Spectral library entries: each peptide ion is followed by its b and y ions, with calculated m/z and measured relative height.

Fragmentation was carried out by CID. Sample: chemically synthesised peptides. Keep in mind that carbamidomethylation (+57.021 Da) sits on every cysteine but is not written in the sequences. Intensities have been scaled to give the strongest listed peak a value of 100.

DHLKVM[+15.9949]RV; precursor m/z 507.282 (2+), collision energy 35
[253.093]=25 b(2)
[274.187]=2 y(2)
[366.177]=23 b(3)
[381.239]=3 y(6)^2
[421.223]=7 y(3)
[448.742]=20 b(7)^2
[449.768]=100 y(7)^2
[494.272]=3 b(4)
[520.291]=14 y(4)
[593.341]=3 b(5)
[648.386]=25 y(5)
[740.376]=1 b(6)
[761.470]=18 y(6)

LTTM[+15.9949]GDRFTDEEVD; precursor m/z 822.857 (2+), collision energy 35
[362.156]=1 y(3)
[491.198]=2 y(4)
[577.761]=4 b(10)^2
[606.225]=2 y(5)
[635.271]=3 b(6)
[642.282]=7 b(11)^2
[665.267]=1 y(11)^2
[707.273]=100 y(6)
[715.791]=5 y(12)^2
[756.338]=91 b(13)^2
[766.315]=2 y(13)^2
[791.372]=9 b(7)
[854.341]=2 y(7)
[938.440]=5 b(8)
[1010.443]=3 y(8)
[1039.488]=9 b(9)
[1154.515]=8 b(10)
[1182.491]=2 y(10)
[1283.557]=11 b(11)
[1412.600]=11 b(12)

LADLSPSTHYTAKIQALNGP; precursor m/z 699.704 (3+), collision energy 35
[287.135]=3 y(3)
[300.155]=14 b(3)
[413.239]=9 b(4)
[420.751]=1 y(8)^2
[461.735]=6 b(9)^2
[471.256]=10 y(5)
[500.271]=13 b(5)
[506.793]=4 y(10)^2
[543.267]=3 b(10)^2
[588.325]=11 y(11)^2
[593.791]=9 b(11)^2
[597.324]=7 b(6)
[599.315]=6 y(6)
[629.309]=11 b(12)^2
[656.854]=9 y(12)^2
[684.356]=24 b(7)
[749.899]=6 b(14)^2
[750.894]=6 y(14)^2
[785.404]=7 b(8)
[799.420]=47 y(15)^2
[813.928]=50 b(15)^2
[840.494]=3 y(8)
[842.936]=53 y(16)^2
[849.446]=20 b(16)^2
[899.478]=27 y(17)^2
[905.989]=64 b(17)^2
[911.531]=3 y(9)
[922.463]=6 b(9)
[956.992]=86 y(18)^2
[963.010]=60 b(18)^2
[991.521]=41 b(19)^2
[992.510]=100 y(19)^2
[1186.574]=1 b(11)
[1257.611]=1 b(12)